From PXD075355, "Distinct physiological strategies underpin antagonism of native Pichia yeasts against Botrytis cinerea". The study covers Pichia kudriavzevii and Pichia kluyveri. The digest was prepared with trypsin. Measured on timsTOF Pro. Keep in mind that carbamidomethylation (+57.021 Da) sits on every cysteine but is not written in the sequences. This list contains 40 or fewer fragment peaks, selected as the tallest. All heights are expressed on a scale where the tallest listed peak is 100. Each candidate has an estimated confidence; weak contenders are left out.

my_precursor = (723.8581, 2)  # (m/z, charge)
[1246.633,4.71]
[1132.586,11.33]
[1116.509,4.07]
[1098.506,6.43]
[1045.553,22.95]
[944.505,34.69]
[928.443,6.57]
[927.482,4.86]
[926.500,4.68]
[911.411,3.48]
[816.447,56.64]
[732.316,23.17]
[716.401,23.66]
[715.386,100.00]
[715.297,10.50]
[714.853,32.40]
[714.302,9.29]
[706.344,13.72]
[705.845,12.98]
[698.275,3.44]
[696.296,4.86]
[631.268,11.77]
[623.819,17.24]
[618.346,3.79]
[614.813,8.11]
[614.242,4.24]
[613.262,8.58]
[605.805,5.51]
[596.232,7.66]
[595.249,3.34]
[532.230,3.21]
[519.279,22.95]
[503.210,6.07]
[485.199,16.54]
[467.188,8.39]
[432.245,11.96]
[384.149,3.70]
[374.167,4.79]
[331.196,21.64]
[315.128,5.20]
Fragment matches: 315.128 = b3, 331.196 = y3, 384.149 = b4-H2O, 432.245 = y4, 485.199 = b5-H2O, 503.210 = b5, 519.279 = y5, 613.262 = b6-H2O, 614.242 = b6-NH3, 614.813 = y12-H2O++, 618.346 = y6, 623.819 = y12++, 631.268 = b6, 714.302 = b7-H2O, 714.853 = precursor-H2O++, 715.297 = b7-NH3, 732.316 = b7, 816.447 = y8, 911.411 = b9-NH3, 926.500 = y9-H2O, 927.482 = y9-NH3, 928.443 = b9, 944.505 = y9, 1045.553 = y10, 1098.506 = b11-H2O, 1116.509 = b11, 1132.586 = y11, 1246.633 = y12
Peptide call: AENSTQTPVSTPSK
Probability: 0.99
Modifications: none
Chemical formula: C59H99N17O25
Error: +1.3 ppm
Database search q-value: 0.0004
Protein's organism: Pichia kluyveri
Precursor neutral mass: 1445.702 Da